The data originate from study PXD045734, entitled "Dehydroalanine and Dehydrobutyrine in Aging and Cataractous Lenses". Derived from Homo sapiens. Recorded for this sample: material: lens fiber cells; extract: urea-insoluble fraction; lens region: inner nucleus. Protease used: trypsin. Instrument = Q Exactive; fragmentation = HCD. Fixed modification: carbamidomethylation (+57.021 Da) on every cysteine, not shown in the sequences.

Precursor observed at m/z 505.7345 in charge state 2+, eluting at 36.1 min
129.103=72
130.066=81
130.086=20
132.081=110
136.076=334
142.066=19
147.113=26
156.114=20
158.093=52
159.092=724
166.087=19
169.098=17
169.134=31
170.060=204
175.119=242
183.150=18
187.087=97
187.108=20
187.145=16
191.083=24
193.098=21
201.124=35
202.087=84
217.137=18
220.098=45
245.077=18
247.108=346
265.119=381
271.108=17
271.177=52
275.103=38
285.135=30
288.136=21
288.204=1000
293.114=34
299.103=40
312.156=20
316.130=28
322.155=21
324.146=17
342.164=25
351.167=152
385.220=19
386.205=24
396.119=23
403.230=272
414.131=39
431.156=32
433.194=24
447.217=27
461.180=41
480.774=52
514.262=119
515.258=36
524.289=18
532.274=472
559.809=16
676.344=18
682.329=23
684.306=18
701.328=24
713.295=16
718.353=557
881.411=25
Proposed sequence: EYWEN[+0.9840]LR
Confidence: 99%
Formula: C46H63N11O15
Calculated mass: 1009.4505 Da
Mass error: +3.9 ppm
Cleavages seen: 6 of 6
Organism: Homo sapiens
Order taken from the database: none
What each peak is: immonium Y 136.076, y(1)-NH3 158.093, immonium W 159.092, y(1) 175.119, internal EN[+0.9840] 245.077, a(2) 265.119, y(2)-NH3 271.177, b(2)-H2O 275.103, internal WE-CO 288.136, y(2) 288.204, b(2) 293.114, internal WE 316.130, y(5)-NH3²⁺ 351.167, y(3)-H2O 385.220, y(3)-NH3 386.205, y(3) 403.230, internal WEN[+0.9840] 431.156, b(3)-H2O 461.180, y(4)-H2O 514.262, y(4) 532.274, y(5)-NH3 701.328, y(5) 718.353, y(6) 881.411